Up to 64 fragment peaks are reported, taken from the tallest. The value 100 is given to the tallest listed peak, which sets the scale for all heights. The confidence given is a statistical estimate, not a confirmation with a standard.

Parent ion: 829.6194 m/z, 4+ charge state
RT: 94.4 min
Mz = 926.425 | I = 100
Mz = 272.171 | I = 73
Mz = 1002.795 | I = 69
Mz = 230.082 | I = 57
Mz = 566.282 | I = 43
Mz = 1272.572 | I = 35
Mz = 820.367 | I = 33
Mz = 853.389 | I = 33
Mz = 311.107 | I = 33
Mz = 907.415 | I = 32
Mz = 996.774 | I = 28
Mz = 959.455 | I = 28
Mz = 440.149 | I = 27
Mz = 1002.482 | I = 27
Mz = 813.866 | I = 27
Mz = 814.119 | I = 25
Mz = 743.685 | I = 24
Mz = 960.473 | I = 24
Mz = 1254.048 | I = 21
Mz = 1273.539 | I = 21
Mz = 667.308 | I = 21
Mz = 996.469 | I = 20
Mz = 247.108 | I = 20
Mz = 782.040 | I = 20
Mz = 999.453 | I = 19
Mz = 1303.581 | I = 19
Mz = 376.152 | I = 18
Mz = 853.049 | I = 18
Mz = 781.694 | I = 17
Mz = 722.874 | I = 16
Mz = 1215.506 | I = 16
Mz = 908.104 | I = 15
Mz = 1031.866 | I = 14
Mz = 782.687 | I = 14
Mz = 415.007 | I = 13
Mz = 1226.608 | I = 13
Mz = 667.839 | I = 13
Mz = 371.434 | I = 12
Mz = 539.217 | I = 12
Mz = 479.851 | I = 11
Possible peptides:
1. YM(ox)EVGYVDDTEFVRFDSDAENPRYEPR [90%]
Modifications: oxidation on M2
Elemental formula: C145H207N37O51S
Backbone bonds with an ion: 9 of 26
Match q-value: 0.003
Precursor neutral mass: 3314.448 Da
Interpreted peaks: 926.43 y23^3, 272.17 y2, 566.28 y9^2, 853.39 y21^3 iso1, 311.11 b2, 907.42 y22^3, 959.46 y24^3, 440.15 b3, 667.31 y11^2, 247.11 b2-CH4SO, 376.15 b3-CH4SO, 853.05 y21^3, 781.69 y19^3, 539.22 b4

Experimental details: Biological source: Mus musculus. Proteolytic enzyme: trypsin. The mass spectrometer used was Orbitrap Exploris 480, with HCD as the fragmentation method.